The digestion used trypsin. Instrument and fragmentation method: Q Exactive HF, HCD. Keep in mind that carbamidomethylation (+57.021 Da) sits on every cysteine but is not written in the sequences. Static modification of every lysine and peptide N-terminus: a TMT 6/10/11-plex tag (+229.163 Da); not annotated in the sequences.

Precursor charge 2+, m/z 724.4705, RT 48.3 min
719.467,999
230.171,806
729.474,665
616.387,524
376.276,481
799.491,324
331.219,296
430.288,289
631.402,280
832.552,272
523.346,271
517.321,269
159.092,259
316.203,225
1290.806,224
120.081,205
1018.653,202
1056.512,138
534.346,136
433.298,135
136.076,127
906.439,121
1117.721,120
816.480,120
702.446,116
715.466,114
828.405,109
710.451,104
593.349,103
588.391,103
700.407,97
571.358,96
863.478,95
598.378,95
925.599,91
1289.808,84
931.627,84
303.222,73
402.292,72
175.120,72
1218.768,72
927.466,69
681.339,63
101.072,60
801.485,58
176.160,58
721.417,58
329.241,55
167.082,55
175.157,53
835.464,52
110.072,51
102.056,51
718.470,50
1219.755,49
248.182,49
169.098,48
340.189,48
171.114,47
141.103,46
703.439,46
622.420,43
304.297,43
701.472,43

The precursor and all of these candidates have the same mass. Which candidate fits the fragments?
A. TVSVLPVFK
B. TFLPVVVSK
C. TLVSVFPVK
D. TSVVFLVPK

Selected: A, TVSVLPVFK. Series b and y, matched ions: 14 for A, 3 for B, 5 for C and 7 for D.

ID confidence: almost certain
Identified fragments: 376.276: y1, 523.346: y2, 622.420: y3, 719.467: y4, 832.552: y5, 931.627: y6, 1018.653: y7, 1117.721: y8, 331.219: b1, 430.288: b2, 517.321: b3, 616.387: b4, 729.474: b5, 925.599: b7, 702.446: y4-NH3, 598.378: b4-H2O, 303.222: a1, 402.292: a2, 588.391: a4, 715.466: precursor-H2O^2, 120.081: imm(F), 230.171: tag ion